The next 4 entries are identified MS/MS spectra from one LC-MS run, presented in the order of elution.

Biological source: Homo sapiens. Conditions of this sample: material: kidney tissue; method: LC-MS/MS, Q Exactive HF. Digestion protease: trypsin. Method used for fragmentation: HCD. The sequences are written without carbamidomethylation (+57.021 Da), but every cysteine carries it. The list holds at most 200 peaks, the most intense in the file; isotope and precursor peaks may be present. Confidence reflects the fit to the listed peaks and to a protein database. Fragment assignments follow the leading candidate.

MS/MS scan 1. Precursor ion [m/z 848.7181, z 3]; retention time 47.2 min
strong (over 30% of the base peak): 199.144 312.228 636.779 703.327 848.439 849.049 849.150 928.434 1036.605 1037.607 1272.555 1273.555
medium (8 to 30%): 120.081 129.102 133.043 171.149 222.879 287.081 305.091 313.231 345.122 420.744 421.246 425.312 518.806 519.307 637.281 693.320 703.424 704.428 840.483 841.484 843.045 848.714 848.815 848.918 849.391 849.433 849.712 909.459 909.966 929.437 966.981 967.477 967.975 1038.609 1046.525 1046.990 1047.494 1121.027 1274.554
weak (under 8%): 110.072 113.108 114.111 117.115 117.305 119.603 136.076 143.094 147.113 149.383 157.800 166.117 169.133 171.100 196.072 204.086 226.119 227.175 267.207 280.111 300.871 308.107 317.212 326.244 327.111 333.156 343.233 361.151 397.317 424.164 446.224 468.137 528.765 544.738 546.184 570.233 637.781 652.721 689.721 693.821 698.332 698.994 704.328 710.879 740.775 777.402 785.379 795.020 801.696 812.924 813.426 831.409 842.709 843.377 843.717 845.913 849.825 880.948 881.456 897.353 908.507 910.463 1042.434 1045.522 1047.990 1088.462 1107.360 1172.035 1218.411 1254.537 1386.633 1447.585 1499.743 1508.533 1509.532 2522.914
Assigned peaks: y9 = 1036.605, p³⁺ isotope = 849.049, y9 isotope = 1037.607, y6 = 703.424, y9²⁺ = 518.806, y17²⁺ isotope = 967.477, b3-H2O = 287.081, y18²⁺ isotope = 1047.494, y7 = 840.483, p³⁺ = 848.714, y7²⁺ = 420.744, y17²⁺ = 966.981, imm(C(cam)) = 133.043, y16²⁺ = 909.459, b3 = 305.091, y16²⁺ isotope = 909.966, y9²⁺ isotope = 519.307, y7²⁺ isotope = 421.246, y9 2nd isotope = 1038.609, imm(F) = 120.081, p-NH3³⁺ = 843.045, y1-H2O = 129.102, y18²⁺ = 1046.990, y17²⁺ 2nd isotope = 967.975, y7 isotope = 841.484, y6 isotope = 704.428, imm(H) = 110.072, y16²⁺ 2nd isotope = 910.463, y18²⁺ 2nd isotope = 1047.990, y15²⁺ isotope = 881.456, y1 = 147.113, p-NH3³⁺ 2nd isotope = 843.717, internal-CFC = 468.137, y15²⁺ = 880.948, b10 = 1107.360, b13 isotope = 1509.532, p-NH3³⁺ isotope = 843.377, y12-NH3²⁺ = 710.879, p-H2O³⁺ = 842.709, b13 = 1508.533, b12-NH3²⁺ = 689.721, y3 = 343.233
Proposed peptide: GSCFCN[Deamidated]GHADQCIPVHGFRPVK (confident)
Observed mass: 2543.132 Da

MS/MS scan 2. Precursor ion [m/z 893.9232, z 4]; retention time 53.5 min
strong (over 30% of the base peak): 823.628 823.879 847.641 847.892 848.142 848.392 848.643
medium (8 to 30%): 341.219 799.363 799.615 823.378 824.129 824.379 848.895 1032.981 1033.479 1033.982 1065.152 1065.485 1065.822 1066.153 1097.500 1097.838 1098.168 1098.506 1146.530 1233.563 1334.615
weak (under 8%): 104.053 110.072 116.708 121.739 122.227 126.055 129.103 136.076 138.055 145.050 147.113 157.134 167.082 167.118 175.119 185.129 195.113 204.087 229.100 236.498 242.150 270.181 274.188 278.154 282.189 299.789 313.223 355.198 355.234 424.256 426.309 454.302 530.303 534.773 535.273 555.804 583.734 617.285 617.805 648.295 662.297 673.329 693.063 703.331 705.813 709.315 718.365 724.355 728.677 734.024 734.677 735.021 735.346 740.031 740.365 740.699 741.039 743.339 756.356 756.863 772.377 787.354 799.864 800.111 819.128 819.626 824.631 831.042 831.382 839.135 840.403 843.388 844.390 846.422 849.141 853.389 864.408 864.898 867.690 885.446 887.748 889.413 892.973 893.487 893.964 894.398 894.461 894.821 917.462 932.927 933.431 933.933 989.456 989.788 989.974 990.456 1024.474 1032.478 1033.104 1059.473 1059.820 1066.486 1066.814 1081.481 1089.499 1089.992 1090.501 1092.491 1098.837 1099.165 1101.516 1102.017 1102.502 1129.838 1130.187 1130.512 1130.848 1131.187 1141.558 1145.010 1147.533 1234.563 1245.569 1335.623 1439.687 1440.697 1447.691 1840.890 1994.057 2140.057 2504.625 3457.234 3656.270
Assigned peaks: y28⁴⁺ isotope = 847.892, y28⁴⁺ 2nd isotope = 848.142, y28⁴⁺ 3rd isotope = 848.392, y28⁴⁺ = 847.641, y27⁴⁺ 2nd isotope = 823.879, y27⁴⁺ isotope = 823.628, y27⁴⁺ 3rd isotope = 824.129, y27⁴⁺ = 823.378, y26³⁺ isotope = 1065.485, y26³⁺ 2nd isotope = 1065.822, y27³⁺ isotope = 1097.838, y16²⁺ isotope = 1033.479, y27³⁺ 2nd isotope = 1098.168, y16²⁺ = 1032.981, y26³⁺ = 1065.152, y27³⁺ = 1097.500, y26³⁺ 3rd isotope = 1066.153, y27³⁺ 3rd isotope = 1098.506, y16²⁺ 2nd isotope = 1033.982, y14²⁺ = 932.927, a2 = 157.134, y14²⁺ isotope = 933.431, y1 = 175.119, b2 = 185.129, y15²⁺ = 989.456, imm(H) = 110.072, y11²⁺ = 756.356, y17²⁺ isotope = 1102.017, y17²⁺ = 1101.516, y17³⁺ = 734.677, y13²⁺ = 864.408, y11²⁺ isotope = 756.863, b2-H2O = 167.118, y17-H2O²⁺ = 1092.491, y23²⁺ = 1439.687, y16-NH3²⁺ = 1024.474, p-NH3⁴⁺ = 889.413, y14²⁺ 2nd isotope = 933.933, y28³⁺ = 1129.838, y18³⁺ = 772.377, imm(M) = 104.053, y8²⁺ = 534.773, y8²⁺ isotope = 535.273
Proposed peptide: LAPPPMSQSTCSLHSIHSEWQERPLCEHTR at M+1 (probable)
Observed mass: 3571.664 Da (M+1 peak)

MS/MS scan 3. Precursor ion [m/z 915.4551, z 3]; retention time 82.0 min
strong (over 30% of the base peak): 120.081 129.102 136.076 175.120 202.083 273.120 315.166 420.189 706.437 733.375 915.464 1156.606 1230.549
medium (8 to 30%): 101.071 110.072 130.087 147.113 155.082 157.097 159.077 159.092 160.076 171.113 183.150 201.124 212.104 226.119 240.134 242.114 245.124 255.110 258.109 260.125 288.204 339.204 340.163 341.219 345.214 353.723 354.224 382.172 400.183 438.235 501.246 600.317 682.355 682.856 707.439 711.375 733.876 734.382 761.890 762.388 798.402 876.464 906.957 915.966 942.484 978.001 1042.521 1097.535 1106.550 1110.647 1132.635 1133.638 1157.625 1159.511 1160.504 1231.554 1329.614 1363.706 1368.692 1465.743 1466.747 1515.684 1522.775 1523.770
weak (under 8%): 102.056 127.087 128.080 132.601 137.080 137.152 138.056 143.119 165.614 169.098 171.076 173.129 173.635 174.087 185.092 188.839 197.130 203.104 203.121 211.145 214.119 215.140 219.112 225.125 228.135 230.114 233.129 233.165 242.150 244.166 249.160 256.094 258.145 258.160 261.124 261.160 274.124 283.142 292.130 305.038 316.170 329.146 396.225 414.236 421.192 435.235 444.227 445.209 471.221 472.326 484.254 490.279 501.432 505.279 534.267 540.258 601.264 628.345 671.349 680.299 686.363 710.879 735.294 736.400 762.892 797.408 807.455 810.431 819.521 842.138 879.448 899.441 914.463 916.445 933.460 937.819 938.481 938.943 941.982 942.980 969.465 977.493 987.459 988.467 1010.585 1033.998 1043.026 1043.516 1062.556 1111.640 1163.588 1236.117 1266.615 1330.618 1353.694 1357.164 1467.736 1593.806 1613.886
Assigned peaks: b2 = 202.083, b3 = 273.120, imm(F) = 120.081, imm(Y) = 136.076, b4 = 420.189, y1-H2O = 129.102, internal-NSL = 315.166, y10 = 1156.606, y13²⁺ = 733.375, y1 = 147.113, y21-NH3²⁺ = 1097.535, y14²⁺ = 761.890, y13 isotope = 1466.747, y1-NH3 = 130.087, imm(H) = 110.072, y13 = 1465.743, y14 = 1522.775, y13²⁺ isotope = 733.876, internal-AGP = 226.119, y19²⁺ isotope = 978.001, y18²⁺ isotope = 942.484, y14²⁺ isotope = 762.388, y13²⁺ 2nd isotope = 734.382, y3 = 438.235, imm(Q) = 101.071, internal-QEAA = 400.183, y12 = 1368.692, y14 isotope = 1523.770, b3-H2O = 255.110, a3 = 245.124, y15 = 1593.806, b4 isotope = 421.192, internal-QEA = 329.146, y18²⁺ = 941.982, y2-NH3 = 258.145, y18-NH3²⁺ = 933.460, y18²⁺ 2nd isotope = 942.980, y14²⁺ 2nd isotope = 762.892, internal-NSL isotope = 316.170, a2 = 174.087, y19²⁺ = 977.493, y15²⁺ = 797.408, internal-AAA = 214.119, imm(E) = 102.056, y23²⁺ = 1236.117, b3-NH3 = 256.094, b3 isotope = 274.124, imm(Y) isotope = 137.080
Proposed peptide: NSAFIQEAAAFAGPPDPLHGNSLYQK at M+1 (probable)
Observed mass: 2743.343 Da (M+1 peak)

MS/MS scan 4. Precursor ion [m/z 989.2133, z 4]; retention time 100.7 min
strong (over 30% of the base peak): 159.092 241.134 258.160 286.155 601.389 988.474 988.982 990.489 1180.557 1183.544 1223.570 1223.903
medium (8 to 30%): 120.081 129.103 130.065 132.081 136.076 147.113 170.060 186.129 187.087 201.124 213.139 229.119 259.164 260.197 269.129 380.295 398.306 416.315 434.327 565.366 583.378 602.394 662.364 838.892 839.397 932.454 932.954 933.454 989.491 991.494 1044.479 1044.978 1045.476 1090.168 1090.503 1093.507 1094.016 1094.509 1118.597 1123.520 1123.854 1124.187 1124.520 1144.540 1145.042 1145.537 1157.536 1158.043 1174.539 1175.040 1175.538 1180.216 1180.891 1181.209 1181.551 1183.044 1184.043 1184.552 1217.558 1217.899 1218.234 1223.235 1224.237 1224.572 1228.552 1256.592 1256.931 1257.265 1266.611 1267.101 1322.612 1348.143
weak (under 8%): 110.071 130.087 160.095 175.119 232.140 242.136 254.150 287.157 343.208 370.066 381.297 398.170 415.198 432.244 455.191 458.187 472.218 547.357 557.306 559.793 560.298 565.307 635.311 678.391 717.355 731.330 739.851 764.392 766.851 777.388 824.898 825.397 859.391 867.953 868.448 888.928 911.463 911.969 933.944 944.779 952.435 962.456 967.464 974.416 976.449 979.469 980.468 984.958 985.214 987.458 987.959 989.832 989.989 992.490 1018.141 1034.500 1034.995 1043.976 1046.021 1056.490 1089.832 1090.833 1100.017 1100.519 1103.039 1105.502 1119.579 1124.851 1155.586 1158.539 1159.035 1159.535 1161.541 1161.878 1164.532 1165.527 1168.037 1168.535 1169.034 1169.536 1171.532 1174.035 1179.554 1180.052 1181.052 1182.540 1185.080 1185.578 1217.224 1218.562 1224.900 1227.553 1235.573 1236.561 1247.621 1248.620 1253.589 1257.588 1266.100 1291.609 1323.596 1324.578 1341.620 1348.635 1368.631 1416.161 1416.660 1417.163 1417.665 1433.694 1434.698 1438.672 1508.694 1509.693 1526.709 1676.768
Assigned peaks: a2 = 258.160, y32³⁺ isotope = 1223.570, y32³⁺ 2nd isotope = 1223.903, imm(W) = 159.092, y31³⁺ isotope = 1180.557, b2 = 286.155, y2 = 260.197, y32³⁺ 3rd isotope = 1224.237, y29³⁺ 2nd isotope = 1124.187, y29³⁺ isotope = 1123.854, y31³⁺ 2nd isotope = 1180.891, y32³⁺ = 1223.235, y29³⁺ 3rd isotope = 1124.520, b30³⁺ = 1174.539, y1-H2O = 129.103, y29³⁺ = 1123.520, a2 isotope = 259.164, y17²⁺ isotope = 932.954, y1 = 147.113, y17²⁺ = 932.454, y28³⁺ 2nd isotope = 1090.503, y31³⁺ = 1180.216, imm(F) = 120.081, y22²⁺ isotope = 1266.611, y10 = 1118.597, y28³⁺ isotope = 1090.168, y17²⁺ 2nd isotope = 933.454, imm(Y) = 136.076, y24²⁺ isotope = 1416.660, y22²⁺ = 1266.100, imm(W) isotope = 160.095, b3 = 415.198, y1-NH3 = 130.087, y7 = 764.392, y11 = 1247.621, y12 = 1433.694, b4 = 472.218, y5 = 560.298, imm(H) = 110.071, y12 isotope = 1434.698, y14²⁺ isotope = 825.397, y10²⁺ = 559.793, b2 isotope = 287.157, y12²⁺ = 717.355, y14²⁺ = 824.898, y4 = 432.244, y16²⁺ = 888.928, y11 isotope = 1248.620, y24²⁺ 3rd isotope = 1417.665, y28³⁺ = 1089.832, y24²⁺ 2nd isotope = 1417.163, y28³⁺ 3rd isotope = 1090.833, y20²⁺ = 1103.039, y24²⁺ = 1416.161
Proposed peptide: WVEGITSEGYHYYYDLISGASQWEKPEGFQGDLK at M+1 (probable)
Observed mass: 3952.824 Da (M+1 peak)